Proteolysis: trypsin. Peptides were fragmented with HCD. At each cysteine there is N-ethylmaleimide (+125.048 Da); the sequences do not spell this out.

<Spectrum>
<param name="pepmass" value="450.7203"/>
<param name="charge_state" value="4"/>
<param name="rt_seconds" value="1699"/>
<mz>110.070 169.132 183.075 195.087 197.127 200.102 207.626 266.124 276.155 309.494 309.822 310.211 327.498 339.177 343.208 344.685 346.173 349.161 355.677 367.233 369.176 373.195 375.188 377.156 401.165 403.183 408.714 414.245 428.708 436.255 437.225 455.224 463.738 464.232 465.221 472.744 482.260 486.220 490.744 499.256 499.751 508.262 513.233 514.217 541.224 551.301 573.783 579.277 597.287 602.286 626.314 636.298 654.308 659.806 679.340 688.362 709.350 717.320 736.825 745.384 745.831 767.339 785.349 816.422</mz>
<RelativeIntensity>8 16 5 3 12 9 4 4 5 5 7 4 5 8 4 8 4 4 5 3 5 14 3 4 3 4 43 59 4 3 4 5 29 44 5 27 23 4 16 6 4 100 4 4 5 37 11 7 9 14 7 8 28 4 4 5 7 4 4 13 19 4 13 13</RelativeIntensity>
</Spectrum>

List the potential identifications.
PVIGDDGMAQAGHHPARA
Confidence: 0.99
Alternative assignments: -

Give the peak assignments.
110.070 is Imm-H | 169.132 is a2 | 195.087 is GH internal | 197.127 is b2 | 200.102 is AQ internal | 207.626 is y4^2 | 266.124 is AGH internal | 276.155 is y5^2 | 310.211 is b3 | 339.177 is y10^3 | 344.685 is y6^2 | 367.233 is b4 | 373.195 is y7^2 | 401.165 is IGDD internal | 403.183 is AGHH internal | 408.714 is y8^2 | 414.245 is y4 | 464.232 is y9-NH3^2 | 472.744 is y9^2 | 482.260 is b5 | 499.751 is y10-NH3^2 | 508.262 is y10^2 | 551.301 is y5 | 573.783 is y11^2 | 579.277 is b6-H2O | 597.287 is b6 | 602.286 is y12^2 | 626.314 is a7 | 636.298 is b7-H2O | 654.308 is b7 | 659.806 is y13^2 | 688.362 is y6 | 717.320 is y14^2 | 736.825 is y15-H2O^2 | 745.384 is y7 | 745.831 is y15^2 | 767.339 is b8-H2O | 785.349 is b8 | 816.422 is y8

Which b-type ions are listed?
b2, b3, b4, b5, b6, b7 and b8.

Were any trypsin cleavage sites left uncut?
1, after R17.

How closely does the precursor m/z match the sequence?
Theoretical m/z 450.7206; mass error -0.7 ppm.

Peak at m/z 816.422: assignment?
The ion y8 gives the peak at m/z 816.422; it corresponds to the last 8 residues (AGHHPARA), charge 1+.